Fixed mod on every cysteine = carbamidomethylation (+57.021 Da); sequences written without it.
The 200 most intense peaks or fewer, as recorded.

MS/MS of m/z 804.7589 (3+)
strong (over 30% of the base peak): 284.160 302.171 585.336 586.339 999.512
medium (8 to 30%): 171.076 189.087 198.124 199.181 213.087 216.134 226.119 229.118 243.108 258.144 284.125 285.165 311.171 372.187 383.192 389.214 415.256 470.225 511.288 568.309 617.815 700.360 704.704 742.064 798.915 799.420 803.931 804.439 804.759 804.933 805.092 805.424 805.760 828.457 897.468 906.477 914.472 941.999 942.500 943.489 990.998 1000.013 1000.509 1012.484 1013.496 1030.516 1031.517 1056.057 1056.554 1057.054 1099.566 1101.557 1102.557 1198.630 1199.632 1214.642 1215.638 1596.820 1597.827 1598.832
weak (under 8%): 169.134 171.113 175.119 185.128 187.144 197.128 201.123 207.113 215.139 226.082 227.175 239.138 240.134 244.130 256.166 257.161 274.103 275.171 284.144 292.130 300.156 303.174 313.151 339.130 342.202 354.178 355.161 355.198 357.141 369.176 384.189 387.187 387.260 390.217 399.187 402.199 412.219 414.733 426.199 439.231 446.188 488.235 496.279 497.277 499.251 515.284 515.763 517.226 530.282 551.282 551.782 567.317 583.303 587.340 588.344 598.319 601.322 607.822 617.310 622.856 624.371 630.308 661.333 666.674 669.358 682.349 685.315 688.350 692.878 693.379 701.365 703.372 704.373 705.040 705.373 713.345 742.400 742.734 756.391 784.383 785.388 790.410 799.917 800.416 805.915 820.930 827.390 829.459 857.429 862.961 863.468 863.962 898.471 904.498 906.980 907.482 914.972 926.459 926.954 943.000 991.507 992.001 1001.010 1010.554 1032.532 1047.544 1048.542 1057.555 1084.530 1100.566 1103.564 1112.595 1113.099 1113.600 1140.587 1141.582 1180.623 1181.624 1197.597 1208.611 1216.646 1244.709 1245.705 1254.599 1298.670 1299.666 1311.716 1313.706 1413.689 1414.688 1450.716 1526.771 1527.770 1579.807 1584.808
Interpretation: STIIDASKPDAVIASDKDPVNQK 99%
Mods: none | Molecular formula: C103H174N28O38 | Backbone bonds with an ion: 18 of 22 | Protein match: Exported protein (VSAL_I2387, B6EJU0) | Protein's organism: Aliivibrio salmonicida | Measured neutral mass: 2411.255 Da | Order taken from the database: S1-T2, P9-D10, P19-V20, Q22-K23
Annotated peaks: 275.171 (y2); 389.214 (y3); 585.336 (y5); 700.360 (y6); 828.457 (y7); 414.733 (y7(2+)); 943.489 (y8); 1030.516 (y9); 515.763 (y9(2+)); 1101.557 (y10); 551.282 (y10(2+)); 1214.642 (y11); 607.822 (y11(2+)); 1313.706 (y12); 692.878 (y13(2+)); 1596.820 (y15); 798.915 (y15(2+)); 862.961 (y16(2+)); 906.477 (y17(2+)); 941.999 (y18(2+)); 999.512 (y19(2+)); 1056.057 (y20(2+)); 704.373 (y20(3+)); 1112.595 (y21(2+)); 742.064 (y21(3+)); 189.087 (b2); 302.171 (b3); 415.256 (b4); 530.282 (b5); 601.322 (b6); 688.350 (b7); 1099.566 (b11); 1198.630 (b12); 1311.716 (b13); 1584.808 (b16); 914.472 (b18(2+)); 257.161 (y2-H2O); 258.144 (y2-NH3); 372.187 (y3-NH3); 568.309 (y5-NH3); 682.349 (y6-H2O); 926.459 (y8-NH3); 1013.496 (y9-NH3); 1084.530 (y10-NH3); 1579.807 (y15-NH3); 897.468 (y17-H2O(2+)); 990.998 (y19-NH3(2+)); 1047.544 (y20-NH3(2+)); 171.076 (b2-H2O); 284.160 (b3-H2O); 583.303 (b6-H2O); 1180.623 (b12-H2O); 387.260 (a4); 804.759 (prec(3+)); 169.134 (internal PV-CO); 171.113 (internal AV); 185.128 (internal IA); 187.144 (internal TI-CO); 197.128 (internal PV); 198.124 (internal SK-H2O); 199.181 (internal II-CO); 201.123 (internal ID-CO); 213.087 (internal PD); 215.139 (internal TI); 216.134 (internal SK); 227.175 (internal II); 229.118 (internal ID); 243.108 (internal NQ); 244.130 (internal DK); 274.103 (internal DAS); 284.125 (internal PDA); 300.156 (internal IDA); 311.171 (internal PVN); 342.202 (internal IID); 383.192 (internal PDAV); 387.187 (internal IDAS); 402.199 (internal DASK); 412.219 (internal KPDA); 426.199 (internal DPVN); 439.231 (internal PVNQ); 446.188 (internal SDKD); 496.279 (internal PDAVI); 567.317 (internal PDAVIA); 285.165 (b3-H2O 13C); 303.174 (b3 13C); 390.217 (y3 13C); 551.782 (y10(2+) 13C); 586.339 (y5 13C); 587.340 (y5 13C2); 588.344 (y5 13C3); 693.379 (y13(2+) 13C); 701.365 (y6 13C); 704.704 (y20(3+) 13C); 705.040 (y20(3+) 13C2); 705.373 (y20(3+) 13C3); 742.400 (y21(3+) 13C); 742.734 (y21(3+) 13C2); 799.420 (y15(2+) 13C); 799.917 (y15(2+) 13C2); 800.416 (y15(2+) 13C3); 805.092 (prec(3+) 13C); 805.424 (prec(3+) 13C2); 805.760 (prec(3+) 13C3); 829.459 (y7 13C); 863.468 (y16(2+) 13C); 863.962 (y16(2+) 13C2); 906.980 (y17(2+) 13C); 907.482 (y17(2+) 13C2); 914.972 (b18(2+) 13C); 942.500 (y18(2+) 13C); 943.000 (y18(2+) 13C2); 991.507 (y19-NH3(2+) 13C); 992.001 (y19-NH3(2+) 13C2); 1000.013 (y19(2+) 13C); 1000.509 (y19(2+) 13C2); 1001.010 (y19(2+) 13C3); 1031.517 (y9 13C); 1056.554 (y20(2+) 13C); 1057.054 (y20(2+) 13C2); 1057.555 (y20(2+) 13C3); 1100.566 (b11 13C); 1102.557 (y10 13C); 1103.564 (y10 13C2); 1113.099 (y21(2+) 13C); 1113.600 (y21(2+) 13C2); 1181.624 (b12-H2O 13C); 1199.632 (b12 13C); 1215.638 (y11 13C); 1216.646 (y11 13C2); 1597.827 (y15 13C); 1598.832 (y15 13C2)

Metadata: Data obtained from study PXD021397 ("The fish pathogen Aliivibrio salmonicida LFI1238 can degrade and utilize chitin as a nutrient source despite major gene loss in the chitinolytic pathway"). The sample under study is from Aliivibrio salmonicida LFI1238. Conditions of this sample: strain: LFI1238; medium: minimal medium with 1% beta-chitin as sole carbon source; time: mid-exponential phase. Enzyme used for proteolysis: trypsin. Precursors were fragmented using HCD; instrument: Q Exactive.